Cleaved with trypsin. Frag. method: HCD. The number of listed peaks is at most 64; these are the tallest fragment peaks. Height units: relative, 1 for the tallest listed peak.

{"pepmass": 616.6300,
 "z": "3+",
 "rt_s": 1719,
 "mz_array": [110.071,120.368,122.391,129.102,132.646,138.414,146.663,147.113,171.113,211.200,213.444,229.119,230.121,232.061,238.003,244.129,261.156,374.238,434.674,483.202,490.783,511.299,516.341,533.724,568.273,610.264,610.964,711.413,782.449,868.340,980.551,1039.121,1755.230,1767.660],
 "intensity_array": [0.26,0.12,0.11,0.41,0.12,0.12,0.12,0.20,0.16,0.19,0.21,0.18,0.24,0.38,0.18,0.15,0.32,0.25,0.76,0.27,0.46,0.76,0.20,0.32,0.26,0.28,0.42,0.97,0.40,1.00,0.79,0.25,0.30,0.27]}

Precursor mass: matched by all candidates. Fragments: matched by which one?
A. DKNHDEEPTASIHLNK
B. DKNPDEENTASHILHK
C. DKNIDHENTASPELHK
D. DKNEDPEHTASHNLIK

Candidate A, DKNHDEEPTASIHLNK.

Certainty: 90%
Fragment ions: [(110.07, "immonium H"), (129.10, "y1-H2O"), (147.11, "y1"), (244.13, "b2"), (261.16, "y2"), (374.24, "y3"), (434.67, "b7++"), (483.20, "b8++"), (490.78, "y9++"), (511.30, "y4"), (533.72, "b9++"), (610.26, "b5"), (610.96, "p-NH3+++"), (711.41, "y6"), (782.45, "y7"), (868.34, "b7"), (980.55, "y9")]